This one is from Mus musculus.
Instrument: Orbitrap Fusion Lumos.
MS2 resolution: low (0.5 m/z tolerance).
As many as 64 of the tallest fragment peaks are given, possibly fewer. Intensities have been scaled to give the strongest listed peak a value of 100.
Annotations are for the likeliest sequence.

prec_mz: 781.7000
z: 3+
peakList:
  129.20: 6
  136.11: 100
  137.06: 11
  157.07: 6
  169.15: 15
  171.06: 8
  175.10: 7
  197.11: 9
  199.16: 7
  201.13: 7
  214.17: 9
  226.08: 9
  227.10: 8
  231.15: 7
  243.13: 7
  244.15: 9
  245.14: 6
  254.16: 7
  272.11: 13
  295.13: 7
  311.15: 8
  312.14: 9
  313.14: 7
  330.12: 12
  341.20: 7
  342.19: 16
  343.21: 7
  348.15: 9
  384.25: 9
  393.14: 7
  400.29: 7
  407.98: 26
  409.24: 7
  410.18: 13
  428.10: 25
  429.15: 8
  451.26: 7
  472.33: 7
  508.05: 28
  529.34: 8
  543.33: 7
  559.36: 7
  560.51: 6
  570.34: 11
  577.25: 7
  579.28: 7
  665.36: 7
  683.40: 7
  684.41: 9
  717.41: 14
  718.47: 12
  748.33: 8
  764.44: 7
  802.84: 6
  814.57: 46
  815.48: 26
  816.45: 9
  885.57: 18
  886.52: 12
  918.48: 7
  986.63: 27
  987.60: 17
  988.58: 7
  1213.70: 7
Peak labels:
y7	814.57
y9	986.63
y7 M+1	815.48
y7++	407.98
b4	428.10
y8	885.57
y6	717.41
b4-H2O	410.18
y2	272.11
y8 M+1	886.52
y5	570.34
y13-H3PO4++	684.41
b2-H2O	226.08
b2	244.15
b4 M+1	429.15
y3	400.29
b7-H3PO4	683.40
y1	175.10
y2-H2O	254.16
y11	1213.70
y1-H2O	157.07
Top candidate: ENSPSVS[+79.9663]PT[+79.9663]ANITAPFGLKPR, probability 55% / ENS[+79.9663]PSVSPT[+79.9663]ANITAPFGLKPR, probability 35% / ENS[+79.9663]PSVS[+79.9663]PTANITAPFGLKPR, probability 5%
Same sequence; the site is what is uncertain.
Taxon: Mus musculus; Measured neutral mass: 2342.078 Da